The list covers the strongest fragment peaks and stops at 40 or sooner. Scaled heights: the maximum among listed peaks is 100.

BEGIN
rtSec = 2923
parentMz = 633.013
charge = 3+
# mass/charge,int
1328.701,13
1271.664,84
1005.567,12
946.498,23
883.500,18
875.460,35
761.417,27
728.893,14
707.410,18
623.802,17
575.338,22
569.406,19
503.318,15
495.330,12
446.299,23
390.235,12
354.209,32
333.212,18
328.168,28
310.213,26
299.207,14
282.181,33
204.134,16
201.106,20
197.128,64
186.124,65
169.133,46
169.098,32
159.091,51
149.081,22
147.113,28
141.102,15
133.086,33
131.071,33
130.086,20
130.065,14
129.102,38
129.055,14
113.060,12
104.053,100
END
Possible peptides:
1. MPVIK(cam)PDIANWELSVK: 70%
Neutral mass: 1896.017 Da
Peaks accounted for: 104.053: imm M, 1271.664: y11, 197.128: PV internal, 159.091: imm W, 169.133: PV-CO internal, 129.102: y1-H2O, 875.460: y7, 147.113: y1, 328.168: b3, 761.417: y6, 310.213: PVI internal, 946.498: y8, 446.299: y4, 575.338: y5, 130.086: y1-NH3, 201.106: a2, 883.500: y15++, 707.410: PVIK(cam)PD internal, 333.212: y3, 728.893: y12++, 299.207: IK(cam) internal, 495.330: PVIK(cam) internal

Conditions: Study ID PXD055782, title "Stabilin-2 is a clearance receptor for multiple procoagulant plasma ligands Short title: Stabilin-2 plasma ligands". The sample was prepared from Homo sapiens. The sample: material: cultured cells incubated with human plasma; treatment: human plasma and biotin (TurboID proximity labeling); extract: streptavidin pull-down of biotinylated proteins. Digested with trypsin. Fragmentation by HCD; spectra measured on Q Exactive.